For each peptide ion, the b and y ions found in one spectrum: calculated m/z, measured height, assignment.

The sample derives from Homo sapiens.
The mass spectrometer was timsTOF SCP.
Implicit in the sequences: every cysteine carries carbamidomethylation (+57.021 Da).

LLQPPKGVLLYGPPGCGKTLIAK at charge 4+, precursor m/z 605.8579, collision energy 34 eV
- 1198.661 16 y12
- 1059.693 22 b10
- 1045.595 60 b20^2
- 1044.587 34 y10
- 985.069 100 y19^2
- 947.534 39 y9
- 946.608 41 b9
- 890.513 36 y8
- 872.495 18 y17^2
- 833.524 42 b8
- 734.456 26 b7
- 730.482 36 y7
- 681.366 68 y13^2
- 599.834 79 y12^2
- 571.324 97 y11^2
- 545.366 27 y5
- 522.797 49 y10^2
- 444.318 67 y4
- 417.266 61 b8^2
- 355.234 59 b3
- 337.234 43 y6^2
- 331.234 46 y3
- 227.175 68 b2
- 218.150 42 y2

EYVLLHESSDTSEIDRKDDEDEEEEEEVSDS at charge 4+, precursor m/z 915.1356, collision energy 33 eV
- 1084.435 43 y18^2
- 794.305 17 y7
- 587.275 55 b10^2
- 536.220 17 y5
- 505.266 36 b4
- 407.177 100 y4
- 392.182 33 b3
- 308.109 41 y3
- 221.077 35 y2

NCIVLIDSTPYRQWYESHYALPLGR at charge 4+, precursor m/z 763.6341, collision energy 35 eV
- 1226.606 11 y20^2
- 1170.064 19 y19^2
- 1113.561 32 b10
- 1069.034 31 y17^2
- 1063.504 23 b17^2
- 1013.553 11 y9
- 926.521 34 y8
- 888.452 39 y14^2
- 873.935 4 b14^2
- 789.462 48 y7
- 746.373 17 y12^2
- 713.401 23 b6
- 626.398 51 y6
- 600.317 10 b5
- 571.801 27 y10^2
- 555.361 50 y5
- 507.280 45 y9^2
- 487.233 33 b4
- 463.764 39 y8^2
- 442.277 65 y4
- 388.165 100 b3
- 275.081 57 b2
- 232.140 54 y2

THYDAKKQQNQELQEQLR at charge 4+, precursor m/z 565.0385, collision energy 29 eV
- 786.447 70 y6
- 736.350 35 b12^2
- 673.363 26 y5
- 671.829 69 b11^2
- 607.799 47 b10^2
- 545.304 63 y4
- 416.262 38 y3
- 402.177 27 b3
- 239.114 100 b2

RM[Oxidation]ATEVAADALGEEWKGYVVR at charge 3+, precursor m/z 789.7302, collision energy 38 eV
- 1222.621 10 y10
- 1202.583 8 b12
- 1165.600 17 y9
- 1032.523 29 y19^2
- 1032.478 21 b10
- 961.441 25 b9
- 916.436 26 b17^2
- 907.515 41 y7
- 846.414 57 b8
- 775.377 46 b7
- 730.838 98 b14^2
- 721.436 18 y6
- 704.340 47 b6
- 703.875 39 y12^2
- 668.356 60 y11^2
- 666.317 62 b13^2
- 611.814 57 y10^2
- 605.271 40 b5
- 601.795 41 b12^2
- 593.341 80 y5
- 583.304 50 y9^2
- 536.319 60 y4
- 518.782 58 y8^2
- 516.743 66 b10^2
- 481.224 64 b9^2
- 476.229 65 b4
- 454.261 86 y7^2
- 423.711 96 b8^2
- 388.192 100 b7^2
- 373.256 23 y3
- 361.221 56 y6^2
- 274.187 40 y2

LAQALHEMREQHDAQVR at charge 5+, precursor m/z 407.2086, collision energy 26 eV
- 982.470 21 y8
- 853.427 12 y7
- 768.360 30 y12^2
- 725.369 55 y6
- 699.831 31 y11^2
- 588.310 45 y5
- 569.789 100 y9^2
- 473.283 19 y4
- 363.188 45 y6^2
- 313.187 45 b3

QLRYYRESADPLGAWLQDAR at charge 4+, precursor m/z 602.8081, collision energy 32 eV
- 960.492 63 b16^2
- 916.464 36 y8
- 859.442 21 y7
- 810.910 42 b14^2
- 788.405 43 y6
- 775.392 24 b13^2
- 746.881 58 b12^2
- 724.378 58 b5
- 690.339 44 b11^2
- 641.812 100 b10^2
- 602.326 42 y5
- 584.299 67 b9^2
- 515.277 68 y9^2
- 505.264 38 b7^2
- 489.242 58 y4
- 398.251 23 b3
- 361.183 75 y3
- 246.156 97 y2

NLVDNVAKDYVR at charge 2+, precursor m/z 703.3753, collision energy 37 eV
- 1178.616 21 y10
- 1079.548 17 y9
- 969.500 25 b9
- 964.521 42 y8
- 850.478 14 y7
- 751.410 43 y6
- 680.373 14 y5
- 655.341 30 b6
- 556.273 29 b5
- 552.278 74 y4
- 442.230 37 b4
- 437.251 100 y3
- 327.203 52 b3
- 228.134 38 b2

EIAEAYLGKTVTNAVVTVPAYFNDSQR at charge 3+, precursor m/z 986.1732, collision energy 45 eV
- 1196.569 71 y10
- 1097.501 51 y9
- 929.411 81 y7
- 780.917 100 b15^2
- 677.314 62 b6
- 619.279 93 y5
- 443.214 85 b4
- 390.210 58 y3

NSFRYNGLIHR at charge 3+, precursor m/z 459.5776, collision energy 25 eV
- 952.464 9 b8
- 872.474 8 y7
- 839.379 11 b7
- 782.358 15 b6
- 709.410 15 y6
- 668.315 13 b5
- 631.841 54 y10^2
- 595.367 23 y5
- 588.325 62 y9^2
- 538.346 17 y4
- 514.791 8 y8^2
- 505.252 11 b4
- 436.741 30 y7^2
- 425.262 100 y3
- 420.193 25 b7^2
- 349.151 10 b3
- 312.178 51 y2
- 298.187 19 y5^2

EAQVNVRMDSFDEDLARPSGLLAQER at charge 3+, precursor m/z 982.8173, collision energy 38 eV
- 1130.526 10 b10
- 1043.494 24 b9
- 988.960 45 b17^2
- 970.532 45 y9
- 797.426 43 b7
- 777.915 74 y14^2
- 729.425 22 y6
- 655.881 100 y12^2
- 563.820 87 y10^2
- 503.257 69 y4
- 329.146 25 b3